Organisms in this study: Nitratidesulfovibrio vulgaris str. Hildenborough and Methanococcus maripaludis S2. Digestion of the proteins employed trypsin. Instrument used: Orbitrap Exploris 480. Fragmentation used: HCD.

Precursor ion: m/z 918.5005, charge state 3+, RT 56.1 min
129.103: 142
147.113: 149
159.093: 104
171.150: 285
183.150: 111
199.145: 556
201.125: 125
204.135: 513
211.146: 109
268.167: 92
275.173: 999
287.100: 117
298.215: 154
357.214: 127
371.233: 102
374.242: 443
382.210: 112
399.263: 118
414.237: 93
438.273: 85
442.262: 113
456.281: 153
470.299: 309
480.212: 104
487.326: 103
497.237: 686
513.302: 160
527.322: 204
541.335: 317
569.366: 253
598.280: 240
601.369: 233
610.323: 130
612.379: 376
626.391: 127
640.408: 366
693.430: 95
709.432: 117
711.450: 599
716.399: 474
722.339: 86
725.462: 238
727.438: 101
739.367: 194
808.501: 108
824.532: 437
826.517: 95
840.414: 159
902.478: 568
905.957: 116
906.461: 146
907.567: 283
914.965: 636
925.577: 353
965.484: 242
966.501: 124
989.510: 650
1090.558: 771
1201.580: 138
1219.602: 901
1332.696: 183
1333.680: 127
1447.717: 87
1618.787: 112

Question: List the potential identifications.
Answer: VVVTGLAALTPLGNDIETSWDNLVAGK
Estimated probability: 99%

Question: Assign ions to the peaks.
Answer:
147.113	y1
204.135	y2
275.173	y3
374.242	y4
487.326	y5
601.369	y6
716.399	y7
902.478	y8
989.510	y9
1090.558	y10
1219.602	y11
1332.696	y12
1447.717	y13
1618.787	y15
914.965	y17^2
965.484	y18^2
199.145	b2
298.215	b3
399.263	b4
456.281	b5
569.366	b6
640.408	b7
711.450	b8
824.532	b9
925.577	b10
129.103	y1-H2O
357.214	y4-NH3
470.299	y5-NH3
1201.580	y11-H2O
905.957	y17-H2O^2
906.461	y17-NH3^2
438.273	b5-H2O
693.430	b8-H2O
907.567	b10-H2O
171.150	a2
183.150	int(PL-CO)
201.125	int(VT)
211.146	int(PL)
268.167	int(PLG)
287.100	int(GND)
371.233	int(VTGL)
382.210	int(PLGN)
497.237	int(PLGND)
610.323	int(PLGNDI)
159.093	Imm-W

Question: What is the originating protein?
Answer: 3-oxoacyl-[acyl-carrier-protein] synthase 2 (fabF, Q72CS9, Nitratidesulfovibrio vulgaris), residues 6 to 32.

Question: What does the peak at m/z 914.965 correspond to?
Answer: The peak at m/z 914.965 belongs to y17^2, i.e. the last 17 residues (PLGNDIETSWDNLVAGK), charge 2+.

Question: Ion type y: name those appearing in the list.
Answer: y1, y2, y3, y4, y5, y6, y7, y8, y9, y10, y11, y12, y13, y15, y17 and y18.

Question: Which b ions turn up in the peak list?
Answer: b2, b3, b4, b5, b6, b7, b8, b9 and b10.